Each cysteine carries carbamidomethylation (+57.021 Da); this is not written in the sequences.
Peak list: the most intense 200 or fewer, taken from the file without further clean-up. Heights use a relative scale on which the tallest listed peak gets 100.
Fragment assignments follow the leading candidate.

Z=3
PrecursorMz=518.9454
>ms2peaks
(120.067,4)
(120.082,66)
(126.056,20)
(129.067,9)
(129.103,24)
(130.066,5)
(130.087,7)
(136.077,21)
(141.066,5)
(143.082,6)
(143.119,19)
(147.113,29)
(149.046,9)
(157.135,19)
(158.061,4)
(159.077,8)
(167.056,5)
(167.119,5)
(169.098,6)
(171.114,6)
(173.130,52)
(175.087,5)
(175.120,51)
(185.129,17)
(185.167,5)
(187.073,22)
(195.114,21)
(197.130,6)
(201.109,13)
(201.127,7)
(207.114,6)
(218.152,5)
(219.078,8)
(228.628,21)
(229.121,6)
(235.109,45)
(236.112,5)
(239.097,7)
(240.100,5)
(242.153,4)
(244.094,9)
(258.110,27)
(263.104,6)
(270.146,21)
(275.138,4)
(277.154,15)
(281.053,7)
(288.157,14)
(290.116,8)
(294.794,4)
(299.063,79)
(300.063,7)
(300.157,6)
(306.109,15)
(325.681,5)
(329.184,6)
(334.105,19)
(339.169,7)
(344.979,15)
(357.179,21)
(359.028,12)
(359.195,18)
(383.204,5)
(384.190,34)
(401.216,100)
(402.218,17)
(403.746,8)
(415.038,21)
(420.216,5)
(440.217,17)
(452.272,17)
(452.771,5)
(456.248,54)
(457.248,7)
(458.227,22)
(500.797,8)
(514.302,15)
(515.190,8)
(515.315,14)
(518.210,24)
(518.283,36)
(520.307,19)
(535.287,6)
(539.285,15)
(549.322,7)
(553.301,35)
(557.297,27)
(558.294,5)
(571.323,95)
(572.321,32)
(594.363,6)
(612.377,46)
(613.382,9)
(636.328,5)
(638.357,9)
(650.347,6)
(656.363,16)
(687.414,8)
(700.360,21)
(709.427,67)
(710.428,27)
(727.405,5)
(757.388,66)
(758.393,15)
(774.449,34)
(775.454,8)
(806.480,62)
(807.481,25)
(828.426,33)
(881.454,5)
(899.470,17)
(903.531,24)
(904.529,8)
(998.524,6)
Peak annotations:
* 175.120 = y(1)+ +R
* 401.216 = y(3)+ +PE
* 201.109 = y(3)++
* 514.302 = y(4)+ +L
* 571.323 = y(5)+ +G
* 700.360 = y(6)+ +E
* 757.388 = y(7)+ +G
* 828.426 = y(8)+ +A
* 899.470 = y(9)+ +A
* 998.524 = y(10)+ +V
* 201.127 = b(2)+ +TV
* 329.184 = b(3)+ +Q
* 458.227 = b(4)+ +E
* 557.297 = b(5)+ +V
* 656.363 = b(6)+ +V
* 727.405 = b(7)+ +A
* 383.204 = y(3)-H2O+
* 384.190 = y(3)-NH3+
* 881.454 = y(9)-H2O+
* 440.217 = b(4)-H2O+
* 539.285 = b(5)-H2O+
* 638.357 = b(6)-H2O+
* 173.130 = a(2)+
* 240.100 = int AGE-H2O
* 242.153 = int VAA
* 244.094 = int GEG
* 258.110 = int AGE
* 300.157 = int EGL
* 339.169 = int VQE-H2O
* 357.179 = int VQE
* 456.248 = int VQEV
* 402.218 = y(3)+ isotope
* 457.248 = int VQEV isotope
* 572.321 = y(5)+ isotope
* 758.393 = y(7)+ isotope
Putative peptide: TVQEVVAAGEGLPER (prob. 70%); TVQEVVAAGEGIPER (prob. 25%)
Neutral mass: 1553.814 Da

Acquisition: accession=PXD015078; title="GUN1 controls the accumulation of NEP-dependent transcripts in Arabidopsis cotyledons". The sample was taken from Arabidopsis thaliana. Sample conditions: strain: Col-0; genotype: wild type; material: seedlings (cotyledons); treatment: lincomycin; time: 6 days after sowing; extract: soluble protein fraction. The protease here was trypsin. Tandem mass spectra were obtained on Q Exactive.